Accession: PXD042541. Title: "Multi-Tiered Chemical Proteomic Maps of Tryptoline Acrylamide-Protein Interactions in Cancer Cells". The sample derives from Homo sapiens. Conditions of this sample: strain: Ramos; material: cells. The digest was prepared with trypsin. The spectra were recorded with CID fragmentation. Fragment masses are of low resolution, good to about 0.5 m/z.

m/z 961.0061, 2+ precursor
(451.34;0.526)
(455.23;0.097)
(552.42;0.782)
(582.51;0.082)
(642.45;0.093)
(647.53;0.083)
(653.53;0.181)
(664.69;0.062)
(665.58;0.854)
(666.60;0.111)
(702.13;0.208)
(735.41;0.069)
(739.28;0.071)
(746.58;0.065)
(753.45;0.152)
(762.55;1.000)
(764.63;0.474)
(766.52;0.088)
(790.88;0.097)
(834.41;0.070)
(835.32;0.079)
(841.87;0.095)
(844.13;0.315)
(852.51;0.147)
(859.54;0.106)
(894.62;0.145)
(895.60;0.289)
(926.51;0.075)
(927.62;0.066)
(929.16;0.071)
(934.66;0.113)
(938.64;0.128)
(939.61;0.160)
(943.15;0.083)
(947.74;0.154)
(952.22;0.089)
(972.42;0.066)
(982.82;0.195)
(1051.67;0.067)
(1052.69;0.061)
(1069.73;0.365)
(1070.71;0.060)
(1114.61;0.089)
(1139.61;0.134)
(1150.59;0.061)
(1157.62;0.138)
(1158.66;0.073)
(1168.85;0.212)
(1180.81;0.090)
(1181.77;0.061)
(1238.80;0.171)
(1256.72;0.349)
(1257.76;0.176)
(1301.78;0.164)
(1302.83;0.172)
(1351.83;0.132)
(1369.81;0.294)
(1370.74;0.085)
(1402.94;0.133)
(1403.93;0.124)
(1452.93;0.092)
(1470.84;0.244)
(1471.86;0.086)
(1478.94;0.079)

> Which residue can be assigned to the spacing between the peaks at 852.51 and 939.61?
The gap is 87.10, which matches serine (S), residue mass 87.03.

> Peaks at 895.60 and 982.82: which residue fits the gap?
The observed gap, 87.22, agrees with the residue mass of serine (S), 87.03.

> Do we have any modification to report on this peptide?
Yes, the peptide bears a TMTpro tag on K14.

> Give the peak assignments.
y1 +K[TMTpro]: 451.34
y2 +T: 552.42
y3 +L: 665.58
y4 +V: 764.63
y5 +M: 895.60
y6 +S: 982.82
y7 +S: 1069.73
y8 +V: 1168.85
y11(2+) +PEE: 762.55
y12(2+) +Y: 844.13
b6: 753.45
b7 +V: 852.51
b8 +S: 939.61
b10 +SM: 1157.62
b11 +V: 1256.72
b12 +L: 1369.81
b13 +T: 1470.84
y3-18: 647.53
y4-18: 746.58
y7-18: 1051.67
b6-18: 735.41
b7-18: 834.41
b10-18: 1139.61
b12-18: 1351.83
p-18(2+): 952.22
y3 iso1: 666.60
y7 iso1: 1070.71
b10 iso1: 1158.66
b11 iso1: 1257.76
b12 iso1: 1370.74
b13 iso1: 1471.86

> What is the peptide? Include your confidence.
SFYPEEVSSMVLTK[TMTpro] (confident)

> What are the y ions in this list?
y1, y2, y3, y4, y5, y6, y7, y8, y11 and y12.